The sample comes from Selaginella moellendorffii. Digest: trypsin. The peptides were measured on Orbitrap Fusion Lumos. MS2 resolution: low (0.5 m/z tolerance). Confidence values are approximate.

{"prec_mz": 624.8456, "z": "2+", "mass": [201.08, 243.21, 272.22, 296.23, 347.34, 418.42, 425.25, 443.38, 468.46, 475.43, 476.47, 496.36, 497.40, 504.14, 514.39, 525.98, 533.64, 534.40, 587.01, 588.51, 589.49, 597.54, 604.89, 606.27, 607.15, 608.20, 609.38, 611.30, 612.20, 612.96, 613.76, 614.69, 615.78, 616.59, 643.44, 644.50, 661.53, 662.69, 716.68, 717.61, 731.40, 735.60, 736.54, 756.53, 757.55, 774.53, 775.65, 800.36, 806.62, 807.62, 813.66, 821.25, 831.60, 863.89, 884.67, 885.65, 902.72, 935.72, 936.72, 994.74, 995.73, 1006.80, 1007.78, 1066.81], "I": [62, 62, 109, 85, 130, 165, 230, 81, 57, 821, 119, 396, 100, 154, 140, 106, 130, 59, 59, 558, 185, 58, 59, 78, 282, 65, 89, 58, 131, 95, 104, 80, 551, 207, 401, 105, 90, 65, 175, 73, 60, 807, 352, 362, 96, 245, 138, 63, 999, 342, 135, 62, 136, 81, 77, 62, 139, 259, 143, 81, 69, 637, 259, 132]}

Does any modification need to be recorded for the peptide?
None.

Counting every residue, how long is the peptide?
The peptide has 12 residues.

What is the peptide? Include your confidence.
1) EIAEAFLGATVK | 0.99

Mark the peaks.
243.21 b2+ | 296.23 b3-H2O+ | 347.34 y3+ | 418.42 y4+ | 425.25 b4-H2O+ | 443.38 b4+ | 468.46 y9++ | 475.43 y5+ | 476.47 y5+ iso1 | 496.36 b5-H2O+ | 497.40 b5-H2O+ iso1 | 504.14 y10++ | 514.39 b5+ | 588.51 y6+ | 589.49 y6+ iso1 | 615.78 prec-H2O++ | 643.44 b6-H2O+ | 644.50 b6-H2O+ iso1 | 661.53 b6+ | 735.60 y7+ | 736.54 y7+ iso1 | 756.53 b7-H2O+ | 757.55 b7-H2O+ iso1 | 774.53 b7+ | 775.65 b7+ iso1 | 806.62 y8+ | 807.62 y8+ iso1 | 831.60 b8+ | 884.67 b9-H2O+ | 902.72 b9+ | 935.72 y9+ | 936.72 y9+ iso1 | 1006.80 y10+ | 1007.78 y10+ iso1